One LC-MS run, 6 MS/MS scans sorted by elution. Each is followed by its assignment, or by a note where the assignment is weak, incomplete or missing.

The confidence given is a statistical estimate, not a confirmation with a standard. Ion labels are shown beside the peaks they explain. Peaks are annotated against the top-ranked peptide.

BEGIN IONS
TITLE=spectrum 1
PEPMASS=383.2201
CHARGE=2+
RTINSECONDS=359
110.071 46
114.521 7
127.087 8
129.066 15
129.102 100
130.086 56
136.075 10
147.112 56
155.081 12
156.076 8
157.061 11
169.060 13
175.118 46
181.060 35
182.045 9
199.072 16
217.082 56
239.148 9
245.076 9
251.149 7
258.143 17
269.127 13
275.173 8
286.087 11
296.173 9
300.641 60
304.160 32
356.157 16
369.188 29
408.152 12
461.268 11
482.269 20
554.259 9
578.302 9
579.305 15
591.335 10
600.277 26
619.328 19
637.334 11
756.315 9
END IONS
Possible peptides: unassigned

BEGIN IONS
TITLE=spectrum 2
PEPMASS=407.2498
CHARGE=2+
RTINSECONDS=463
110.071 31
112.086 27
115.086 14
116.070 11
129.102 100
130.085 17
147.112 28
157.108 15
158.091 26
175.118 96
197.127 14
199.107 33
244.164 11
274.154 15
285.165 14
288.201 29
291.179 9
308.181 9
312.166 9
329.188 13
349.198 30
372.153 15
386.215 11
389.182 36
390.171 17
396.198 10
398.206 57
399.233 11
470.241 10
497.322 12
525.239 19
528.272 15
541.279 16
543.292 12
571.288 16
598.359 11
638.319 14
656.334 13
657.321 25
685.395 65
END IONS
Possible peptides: no reliable match

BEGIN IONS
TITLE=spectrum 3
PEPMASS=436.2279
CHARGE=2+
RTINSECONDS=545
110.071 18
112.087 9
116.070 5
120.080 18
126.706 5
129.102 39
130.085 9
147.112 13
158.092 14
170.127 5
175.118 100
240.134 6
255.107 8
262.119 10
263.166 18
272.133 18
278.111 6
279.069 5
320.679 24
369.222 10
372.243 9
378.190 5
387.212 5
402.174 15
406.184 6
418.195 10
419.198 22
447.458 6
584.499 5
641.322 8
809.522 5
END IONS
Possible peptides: no peptide assigned

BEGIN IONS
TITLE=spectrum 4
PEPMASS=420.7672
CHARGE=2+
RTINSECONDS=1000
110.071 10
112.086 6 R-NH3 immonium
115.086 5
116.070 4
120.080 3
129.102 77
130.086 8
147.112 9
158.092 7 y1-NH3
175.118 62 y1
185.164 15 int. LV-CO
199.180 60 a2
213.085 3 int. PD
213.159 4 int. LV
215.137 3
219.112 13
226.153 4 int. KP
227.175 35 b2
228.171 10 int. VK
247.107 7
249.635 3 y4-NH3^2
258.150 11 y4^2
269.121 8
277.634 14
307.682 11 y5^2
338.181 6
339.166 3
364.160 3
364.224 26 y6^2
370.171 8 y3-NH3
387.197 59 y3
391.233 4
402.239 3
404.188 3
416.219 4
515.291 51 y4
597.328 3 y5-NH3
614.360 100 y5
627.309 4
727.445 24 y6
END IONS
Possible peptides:
  ILVKPDR (75%)

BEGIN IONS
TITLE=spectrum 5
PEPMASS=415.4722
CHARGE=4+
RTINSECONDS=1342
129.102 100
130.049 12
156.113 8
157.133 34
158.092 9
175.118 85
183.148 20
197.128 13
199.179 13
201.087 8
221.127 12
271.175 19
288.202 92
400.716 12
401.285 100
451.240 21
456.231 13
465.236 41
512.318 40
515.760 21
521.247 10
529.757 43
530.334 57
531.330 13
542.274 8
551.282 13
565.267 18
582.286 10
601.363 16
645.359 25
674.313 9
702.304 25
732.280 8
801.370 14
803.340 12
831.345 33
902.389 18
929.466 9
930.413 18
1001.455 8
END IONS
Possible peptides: no confident match

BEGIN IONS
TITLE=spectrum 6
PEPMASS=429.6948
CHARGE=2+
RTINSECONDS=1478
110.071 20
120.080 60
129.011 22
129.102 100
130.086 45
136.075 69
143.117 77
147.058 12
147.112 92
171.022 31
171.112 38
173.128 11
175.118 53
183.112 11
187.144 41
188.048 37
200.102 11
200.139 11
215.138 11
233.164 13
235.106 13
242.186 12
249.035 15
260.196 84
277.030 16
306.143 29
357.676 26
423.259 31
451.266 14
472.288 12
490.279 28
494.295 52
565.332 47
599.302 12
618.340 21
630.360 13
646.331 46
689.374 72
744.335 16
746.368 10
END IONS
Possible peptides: no confident match

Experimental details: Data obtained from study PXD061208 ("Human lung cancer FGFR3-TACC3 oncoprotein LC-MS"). The biological material was derived from Homo sapiens. Conditions of this sample: strain: A549; material: cell lysate immunoprecipitate; genotype: FGFR3 overexpression; extract: anti-FLAG immunoprecipitation. Protein cleavage by trypsin. Acquisition details: instrument Orbitrap Exploris 480, fragmentation HCD.